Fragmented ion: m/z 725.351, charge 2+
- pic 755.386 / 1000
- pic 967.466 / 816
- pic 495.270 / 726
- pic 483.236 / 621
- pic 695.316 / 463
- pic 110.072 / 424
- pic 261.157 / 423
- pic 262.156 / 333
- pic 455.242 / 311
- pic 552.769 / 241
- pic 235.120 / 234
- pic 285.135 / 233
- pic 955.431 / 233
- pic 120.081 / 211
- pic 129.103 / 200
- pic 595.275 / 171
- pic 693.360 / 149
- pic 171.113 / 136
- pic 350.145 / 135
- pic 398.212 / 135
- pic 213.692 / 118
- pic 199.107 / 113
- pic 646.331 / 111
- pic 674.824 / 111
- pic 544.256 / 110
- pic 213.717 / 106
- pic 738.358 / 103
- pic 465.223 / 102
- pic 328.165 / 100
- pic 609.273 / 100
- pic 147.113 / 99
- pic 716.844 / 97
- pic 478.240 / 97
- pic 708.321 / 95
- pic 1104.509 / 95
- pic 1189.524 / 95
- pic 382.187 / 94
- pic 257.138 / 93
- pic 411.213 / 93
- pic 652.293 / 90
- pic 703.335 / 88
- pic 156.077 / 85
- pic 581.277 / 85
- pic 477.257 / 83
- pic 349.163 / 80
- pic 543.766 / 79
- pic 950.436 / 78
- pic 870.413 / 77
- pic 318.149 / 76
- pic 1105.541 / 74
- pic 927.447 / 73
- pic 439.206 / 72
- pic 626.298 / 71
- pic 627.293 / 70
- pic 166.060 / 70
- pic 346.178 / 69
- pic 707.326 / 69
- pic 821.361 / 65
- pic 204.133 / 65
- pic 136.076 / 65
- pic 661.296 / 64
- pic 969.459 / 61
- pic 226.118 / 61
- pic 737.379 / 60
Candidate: TPFHPDPYPHNK 0.99
Share of listed intensity explained: 80% | Cleavages seen: 10 of 11 | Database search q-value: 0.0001 | Source protein: Cubilin (cubn, A0A8M9PME6) | Position in protein: 836-847 | Protein's organism: Danio rerio | Residues whose order the peaks leave open: P7-Y8
Peaks accounted for: 147.113 (y_1), 261.157 (y_2), 398.212 (y_3), 495.270 (y_4), 755.386 (y_6), 870.413 (y_7), 967.466 (y_8), 1104.509 (y_9), 552.769 (y_9++), 626.298 (y_10++), 674.824 (y_11++), 199.107 (b_2), 346.178 (b_3), 483.236 (b_4), 695.316 (b_6), 955.431 (b_8), 1189.524 (b_10), 595.275 (b_10++), 652.293 (b_11++), 129.103 (y_1-H2O), 477.257 (y_4-H2O), 478.240 (y_4-NH3), 738.358 (y_6-NH3), 950.436 (y_8-NH3), 543.766 (y_9-H2O++), 544.256 (y_9-NH3++), 328.165 (b_3-H2O), 465.223 (b_4-H2O), 171.113 (a_2), 455.242 (a_4), 716.844 (parent-NH3++), 235.120 (internal HP), 257.138 (internal FH-CO), 285.135 (internal FH), 349.163 (internal PHN), 350.145 (internal HPD), 382.187 (internal PFH), 110.072 (imm H), 120.081 (imm F), 136.076 (imm Y)

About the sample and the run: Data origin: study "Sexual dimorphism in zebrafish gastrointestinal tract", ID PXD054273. The specimen is from Danio rerio. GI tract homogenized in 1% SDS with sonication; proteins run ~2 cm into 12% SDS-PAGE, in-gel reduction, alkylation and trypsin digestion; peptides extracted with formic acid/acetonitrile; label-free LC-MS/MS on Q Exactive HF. Conditions of this sample: material: gastrointestinal tract. The digestion used trypsin. MS/MS on Q Exactive HF, fragmentation by HCD.